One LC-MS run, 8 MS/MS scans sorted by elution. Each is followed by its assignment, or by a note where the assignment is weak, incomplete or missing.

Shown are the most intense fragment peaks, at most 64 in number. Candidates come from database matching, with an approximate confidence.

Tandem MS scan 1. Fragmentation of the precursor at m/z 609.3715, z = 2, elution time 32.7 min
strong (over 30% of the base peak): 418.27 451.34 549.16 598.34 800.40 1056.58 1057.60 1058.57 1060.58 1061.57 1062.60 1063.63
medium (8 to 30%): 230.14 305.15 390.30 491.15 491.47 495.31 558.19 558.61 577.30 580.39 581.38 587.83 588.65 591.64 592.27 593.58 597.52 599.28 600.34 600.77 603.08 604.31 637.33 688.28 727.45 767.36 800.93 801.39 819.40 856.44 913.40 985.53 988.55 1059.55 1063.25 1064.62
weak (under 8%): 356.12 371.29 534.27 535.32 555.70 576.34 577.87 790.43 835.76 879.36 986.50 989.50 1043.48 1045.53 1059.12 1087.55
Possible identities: not identified

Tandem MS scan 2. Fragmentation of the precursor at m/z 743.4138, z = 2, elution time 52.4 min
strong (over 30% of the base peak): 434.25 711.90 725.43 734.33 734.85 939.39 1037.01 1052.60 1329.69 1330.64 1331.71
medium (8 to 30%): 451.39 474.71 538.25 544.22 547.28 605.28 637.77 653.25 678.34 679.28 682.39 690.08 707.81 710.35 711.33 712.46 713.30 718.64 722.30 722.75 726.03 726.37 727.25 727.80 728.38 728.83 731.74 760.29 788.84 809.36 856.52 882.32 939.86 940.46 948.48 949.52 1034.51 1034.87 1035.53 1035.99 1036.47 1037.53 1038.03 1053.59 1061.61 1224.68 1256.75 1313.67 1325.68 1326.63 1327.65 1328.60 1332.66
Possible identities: {"(tmtpro)-ELGSSVALYSR": 0.80}
Ions assigned:
  538.25 y(4)
  882.32 y(8)
  939.39 y(9)
  1052.60 y(10)
  434.25 b(1)
  547.28 b(2)
  948.48 b(7)
  1061.61 b(8)
  1224.68 b(9)
  1034.51 y(10)-18
  1035.53 y(10)-17
  760.29 b(5)-18
  734.33 precursor-18^2
  949.52 b(7) isotope
  1053.59 y(10) isotope

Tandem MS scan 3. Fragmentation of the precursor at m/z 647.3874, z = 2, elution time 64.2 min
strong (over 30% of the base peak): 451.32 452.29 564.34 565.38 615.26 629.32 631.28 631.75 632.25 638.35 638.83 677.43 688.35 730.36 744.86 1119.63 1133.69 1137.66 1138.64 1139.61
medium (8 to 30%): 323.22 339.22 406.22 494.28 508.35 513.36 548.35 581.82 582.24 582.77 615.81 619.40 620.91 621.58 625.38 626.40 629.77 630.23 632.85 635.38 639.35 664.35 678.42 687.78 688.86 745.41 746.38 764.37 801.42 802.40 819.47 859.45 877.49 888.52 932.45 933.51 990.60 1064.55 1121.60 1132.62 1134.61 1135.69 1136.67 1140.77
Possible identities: {"(tmtpro)-TTVASLLER": 0.90}
Molecular formula: C50[13C]7H101N13[15N]2O18 | Intensity explained: 17% | From protein: Mitochondrial potassium channel ATP-binding subunit (ABCB8, Q9NUT2)
Ions assigned:
  688.35 y(6)
  888.52 y(8)
  406.22 b(1)
  677.43 b(4)
  764.37 b(5)
  877.49 b(6)
  990.60 b(7)
  1119.63 b(8)
  859.45 b(6)-18
  638.35 precursor-18^2
  678.42 b(4) isotope

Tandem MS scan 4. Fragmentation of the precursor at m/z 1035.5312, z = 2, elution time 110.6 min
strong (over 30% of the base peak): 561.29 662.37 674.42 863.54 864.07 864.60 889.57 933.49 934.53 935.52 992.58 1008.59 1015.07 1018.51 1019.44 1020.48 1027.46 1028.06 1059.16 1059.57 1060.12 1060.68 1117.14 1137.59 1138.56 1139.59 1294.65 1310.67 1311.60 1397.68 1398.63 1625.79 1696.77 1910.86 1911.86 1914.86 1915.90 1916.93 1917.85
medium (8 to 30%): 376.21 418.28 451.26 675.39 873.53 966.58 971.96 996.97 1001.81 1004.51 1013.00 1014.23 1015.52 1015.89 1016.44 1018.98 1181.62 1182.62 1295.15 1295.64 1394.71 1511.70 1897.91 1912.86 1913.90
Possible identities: {"(tmtpro)-AANLSGDC(cam)SLVNEIFR": 0.50}
Ions assigned:
  1137.59 y(9)
  376.21 b(1)
  561.29 b(3)
  674.42 b(4)
  933.49 b(7)
  418.28 y(3)-17
  873.53 y(7)-17

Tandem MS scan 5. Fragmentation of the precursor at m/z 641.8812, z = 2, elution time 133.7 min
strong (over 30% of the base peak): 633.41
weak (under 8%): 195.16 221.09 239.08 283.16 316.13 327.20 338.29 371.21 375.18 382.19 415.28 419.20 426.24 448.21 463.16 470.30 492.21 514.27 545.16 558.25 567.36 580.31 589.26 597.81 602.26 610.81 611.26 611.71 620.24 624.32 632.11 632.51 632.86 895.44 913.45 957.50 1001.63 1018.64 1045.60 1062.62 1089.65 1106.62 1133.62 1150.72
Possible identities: no reliable match

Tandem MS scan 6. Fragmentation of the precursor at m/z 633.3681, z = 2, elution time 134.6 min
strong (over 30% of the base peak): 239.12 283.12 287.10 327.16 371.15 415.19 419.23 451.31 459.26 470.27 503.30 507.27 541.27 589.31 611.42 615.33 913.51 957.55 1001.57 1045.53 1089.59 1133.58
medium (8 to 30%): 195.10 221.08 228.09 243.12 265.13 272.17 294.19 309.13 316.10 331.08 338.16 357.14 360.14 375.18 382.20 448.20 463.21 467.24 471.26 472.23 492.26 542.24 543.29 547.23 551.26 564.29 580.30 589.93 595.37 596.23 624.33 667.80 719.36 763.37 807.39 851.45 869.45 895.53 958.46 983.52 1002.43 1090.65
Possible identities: not identified

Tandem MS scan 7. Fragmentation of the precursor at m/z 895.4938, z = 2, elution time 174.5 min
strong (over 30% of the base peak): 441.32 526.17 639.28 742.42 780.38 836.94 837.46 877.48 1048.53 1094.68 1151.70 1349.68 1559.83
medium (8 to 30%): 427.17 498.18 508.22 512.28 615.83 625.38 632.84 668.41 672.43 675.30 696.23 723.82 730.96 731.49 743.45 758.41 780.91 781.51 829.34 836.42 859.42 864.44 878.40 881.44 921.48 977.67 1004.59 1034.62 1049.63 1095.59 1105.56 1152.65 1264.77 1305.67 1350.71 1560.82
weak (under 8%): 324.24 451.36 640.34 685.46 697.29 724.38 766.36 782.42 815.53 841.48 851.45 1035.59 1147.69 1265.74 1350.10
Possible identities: unknown

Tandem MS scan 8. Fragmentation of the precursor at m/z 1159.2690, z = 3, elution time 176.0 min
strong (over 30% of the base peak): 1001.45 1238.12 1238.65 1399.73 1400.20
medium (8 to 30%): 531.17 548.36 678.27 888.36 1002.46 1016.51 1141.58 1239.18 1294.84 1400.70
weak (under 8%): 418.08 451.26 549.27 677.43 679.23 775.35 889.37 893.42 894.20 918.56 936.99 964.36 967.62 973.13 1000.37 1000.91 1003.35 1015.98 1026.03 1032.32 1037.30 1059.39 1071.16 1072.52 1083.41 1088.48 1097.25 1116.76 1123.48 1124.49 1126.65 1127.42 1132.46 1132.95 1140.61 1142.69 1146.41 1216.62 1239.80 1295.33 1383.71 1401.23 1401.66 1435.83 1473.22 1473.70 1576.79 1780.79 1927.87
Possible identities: {"(ac)-MDELFPLIFPAEPAQASGPYVEIIEQPK(tmtpro)": 0.90}
Molecular formula: C156[13C]7H248N32[15N]2O47S | Intensity explained: 53% | From protein: Transcription factor p65 (RELA, Q04206)
Ions assigned:
  451.26 y(1)
  548.36 y(2)
  918.56 y(5)
  1576.79 y(11)
  967.62 y(15)^2
  1016.51 y(16)^2
  1238.12 y(20)^2
  1294.84 y(21)^2
  1399.73 y(23)^2
  1473.22 y(24)^2
  418.08 b(3)
  531.17 b(4)
  678.27 b(5)
  775.35 b(6)
  888.36 b(7)
  1001.45 b(8)
  549.27 y(2) isotope
  679.23 b(5) isotope
  889.37 b(7) isotope
  1002.46 b(8) isotope

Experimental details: This sample is of Homo sapiens origin. Ramos cells treated with competitors (50 µM, 3 h) then alkyne probes (10 µM, 1 h); lysate click-conjugated to biotin-azide, streptavidin-enriched, on-bead trypsin digest, TMT labelled, fractionated; C18 nanoLC, Orbitrap MS3-based TMT quantification. The sample: strain: Ramos; material: cells; extract: streptavidin enrichment of probe-labelled proteins (protein-directed ABPP); method: TMT multiplex, MS3, Orbitrap; multiplexed conditions: DMSO or competitors FWG-1A, FWG-1B, FWG-2A, FWG-2B (50 µM, 3 h) followed by alkyne probes FWG-3A, FWG-3B, FWG-4A, FWG-4B (10 µM, 1 h); fraction: 07. Enzyme used for proteolysis: trypsin. Fragmentation was carried out by CID. Fragments were measured at unit resolution, so match them within 0.5 m/z.